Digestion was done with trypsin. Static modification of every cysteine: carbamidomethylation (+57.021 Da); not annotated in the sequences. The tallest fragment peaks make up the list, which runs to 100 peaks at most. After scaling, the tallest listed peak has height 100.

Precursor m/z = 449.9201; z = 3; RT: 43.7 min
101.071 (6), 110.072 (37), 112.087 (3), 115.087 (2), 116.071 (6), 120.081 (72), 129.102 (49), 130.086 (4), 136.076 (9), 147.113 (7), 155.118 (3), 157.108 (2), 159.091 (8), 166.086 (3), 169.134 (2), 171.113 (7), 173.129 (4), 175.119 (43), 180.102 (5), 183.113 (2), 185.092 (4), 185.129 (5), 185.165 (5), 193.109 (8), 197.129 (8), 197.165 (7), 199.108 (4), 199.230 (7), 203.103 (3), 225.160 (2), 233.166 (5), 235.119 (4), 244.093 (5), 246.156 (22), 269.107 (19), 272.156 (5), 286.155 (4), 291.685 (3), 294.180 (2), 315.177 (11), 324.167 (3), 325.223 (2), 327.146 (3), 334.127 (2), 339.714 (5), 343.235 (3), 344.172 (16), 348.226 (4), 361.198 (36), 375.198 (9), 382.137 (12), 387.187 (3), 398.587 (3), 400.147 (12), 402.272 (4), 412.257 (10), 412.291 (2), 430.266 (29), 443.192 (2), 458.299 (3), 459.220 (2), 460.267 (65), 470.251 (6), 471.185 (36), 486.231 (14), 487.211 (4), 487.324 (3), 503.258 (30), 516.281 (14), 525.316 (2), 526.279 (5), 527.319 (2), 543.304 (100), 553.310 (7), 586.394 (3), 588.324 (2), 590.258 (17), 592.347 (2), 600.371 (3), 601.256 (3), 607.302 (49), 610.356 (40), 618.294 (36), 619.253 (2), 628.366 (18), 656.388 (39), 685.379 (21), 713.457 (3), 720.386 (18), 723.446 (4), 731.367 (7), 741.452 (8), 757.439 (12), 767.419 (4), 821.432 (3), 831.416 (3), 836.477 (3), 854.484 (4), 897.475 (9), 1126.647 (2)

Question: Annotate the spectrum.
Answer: 175.119 (y(1) +R), 361.198 (y(2) +W), 460.267 (y(3) +V), 607.302 (y(4) +M[+15.9949]), 720.386 (y(5) +L), 821.432 (y(6) +T), 503.258 (y(8) 2+ +SP), 343.235 (b(3) +KIT), 430.266 (b(4) +S), 527.319 (b(5) +P), 628.366 (b(6) +T), 741.452 (b(7) +L), 157.108 (y(1)-H2O), 344.172 (y(2)-NH3), 543.304 (y(4)-CH4SO), 656.388 (y(5)-CH4SO), 757.439 (y(6)-CH4SO), 854.484 (y(7)-CH4SO), 225.160 (b(2)-NH3), 325.223 (b(3)-H2O), 412.257 (b(4)-H2O), 610.356 (b(6)-H2O), 723.446 (b(7)-H2O), 402.272 (a(4)), 600.371 (a(6)), 713.457 (a(7)), 387.187 (int TSPT), 112.087 (immonium R-NH3), 159.091 (immonium W)

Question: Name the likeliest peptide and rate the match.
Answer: KITSPTLM[+15.9949]VWR
Estimated confidence: very high, 99%
Looks chimeric with: HMMAFIDQEAR [z=3] - 246.156 (y(2)), 269.107 (b(2)), 375.198 (y(3)), 400.147 (b(3)), 471.185 (b(4)), 731.367 (y(6))